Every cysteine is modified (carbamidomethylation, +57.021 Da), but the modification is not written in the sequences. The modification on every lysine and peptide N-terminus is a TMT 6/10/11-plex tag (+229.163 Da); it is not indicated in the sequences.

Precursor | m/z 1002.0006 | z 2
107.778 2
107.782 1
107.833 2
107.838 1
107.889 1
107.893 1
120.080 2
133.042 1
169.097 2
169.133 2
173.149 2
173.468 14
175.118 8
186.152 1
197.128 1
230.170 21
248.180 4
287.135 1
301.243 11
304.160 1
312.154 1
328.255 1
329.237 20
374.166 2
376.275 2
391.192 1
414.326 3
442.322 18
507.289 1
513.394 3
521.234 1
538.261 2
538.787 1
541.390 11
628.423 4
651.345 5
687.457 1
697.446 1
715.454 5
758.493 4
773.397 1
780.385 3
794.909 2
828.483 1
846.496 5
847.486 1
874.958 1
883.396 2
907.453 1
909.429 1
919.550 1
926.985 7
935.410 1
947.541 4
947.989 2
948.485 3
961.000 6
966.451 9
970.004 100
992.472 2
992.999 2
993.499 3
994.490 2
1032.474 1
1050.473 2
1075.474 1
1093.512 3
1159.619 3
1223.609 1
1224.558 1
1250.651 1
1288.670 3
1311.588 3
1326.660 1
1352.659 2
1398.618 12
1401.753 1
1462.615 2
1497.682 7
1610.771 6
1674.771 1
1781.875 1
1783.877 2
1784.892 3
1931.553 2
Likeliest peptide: VLVSSMTM(+15.99)EEIFSER
Probability correct: 0.99
Other candidates: none in contention
Bond coverage: 14 of 14
Protein match: Band 7 domain-containing protein (CTHT_0019930, G0S372)
Taxon: Chaetomium thermophilum
Precursor neutral mass: 2001.987 Da
Residues whose order the peaks leave open: none
Fragment assignments: 175.12 (y1 +R), 304.16 (y2 +E), 391.19 (y3 +S), 538.26 (y4 +F), 651.35 (y5 +I), 780.39 (y6 +E), 909.43 (y7 +E), 1462.62 (y12), 1674.77 (y14 +LV), 329.24 (b1 +V), 442.32 (b2 +L), 541.39 (b3 +V), 628.42 (b4 +S), 715.45 (b5 +S), 846.50 (b6 +M), 947.54 (b7 +T), 1223.61 (b9 +M(+15.99)E), 1352.66 (b10 +E), 287.14 (y2-NH3), 374.17 (y3-NH3), 521.23 (y4-NH3), 992.47 (y8-CH4SO), 1093.51 (y9-CH4SO), 1224.56 (y10-CH4SO), 1311.59 (y11-CH4SO), 1398.62 (y12-CH4SO), 1497.68 (y13-CH4SO), 1610.77 (y14-CH4SO), 697.45 (b5-H2O), 828.48 (b6-H2O), 1159.62 (b9-CH4SO), 1288.67 (b10-CH4SO), 1401.75 (b11-CH4SO), 301.24 (a1), 414.33 (a2), 513.39 (a3), 687.46 (a5), 919.55 (a7), 970.00 (parent-CH4SO^2+), 993.00 (parent-H2O^2+), 120.08 (imm F), 230.17 (tag ion), 993.50 (parent-H2O^2+ iso1)

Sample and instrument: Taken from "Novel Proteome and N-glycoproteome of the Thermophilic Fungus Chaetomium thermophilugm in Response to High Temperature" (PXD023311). Sample from Thermochaetoides thermophila. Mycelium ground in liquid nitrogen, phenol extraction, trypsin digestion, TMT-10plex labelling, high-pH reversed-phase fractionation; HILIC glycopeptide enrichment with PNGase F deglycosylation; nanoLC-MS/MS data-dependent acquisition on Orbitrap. Conditions of this sample: strain: CGMCC 3.17990; material: mycelium; medium: CCM medium; time: 3 days growth; temperature: 30, 50 and 55 °C mixed in one TMT set; fraction: 16. Digested with trypsin. For these measurements the instrument was Q Exactive Plus and fragmentation was done by HCD.